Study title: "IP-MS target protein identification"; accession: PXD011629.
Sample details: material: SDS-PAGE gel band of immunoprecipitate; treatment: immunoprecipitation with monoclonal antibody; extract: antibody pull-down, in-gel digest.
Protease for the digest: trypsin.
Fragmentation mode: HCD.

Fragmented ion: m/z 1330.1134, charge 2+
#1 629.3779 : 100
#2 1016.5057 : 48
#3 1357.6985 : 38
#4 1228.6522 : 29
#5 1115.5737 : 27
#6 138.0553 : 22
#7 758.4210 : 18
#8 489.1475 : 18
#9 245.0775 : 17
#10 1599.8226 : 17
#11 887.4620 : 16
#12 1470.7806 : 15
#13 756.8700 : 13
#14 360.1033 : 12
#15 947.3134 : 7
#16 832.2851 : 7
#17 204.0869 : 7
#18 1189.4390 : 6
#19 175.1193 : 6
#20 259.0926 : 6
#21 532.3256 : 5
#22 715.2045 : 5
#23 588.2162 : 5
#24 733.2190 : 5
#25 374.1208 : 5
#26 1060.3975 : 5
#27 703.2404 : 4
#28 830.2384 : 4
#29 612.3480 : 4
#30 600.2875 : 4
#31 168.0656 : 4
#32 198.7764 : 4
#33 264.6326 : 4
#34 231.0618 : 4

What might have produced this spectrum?
* VDDEEDEDLEIELVEEEPPFLR, 0.99

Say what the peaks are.
175.1193: y1
231.0618: DD internal
245.0775: DE internal
259.0926: EE internal
360.1033: DDE internal
374.1208: DEE internal
489.1475: DDEE internal
532.3256: y4
588.2162: b5
612.3480: y5-NH3
629.3779: y5
703.2404: b6
758.4210: y6
832.2851: b7
887.4620: y7
947.3134: b8
1016.5057: y8
1060.3975: b9
1115.5737: y9
1189.4390: b10
1228.6522: y10
1357.6985: y11
1470.7806: y12
1599.8226: y13

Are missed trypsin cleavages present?
No, none.

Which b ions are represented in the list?
b5, b6, b7, b8, b9 and b10.

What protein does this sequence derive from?
ATP-dependent RNA helicase DHX8 (DHX8, Q14562, Homo sapiens), residues 429 to 450; the same sequence is also encoded elsewhere (other genes: 1).

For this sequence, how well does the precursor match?
The calculated m/z equals 1330.1109; accordingly, the error equals +1.9 ppm.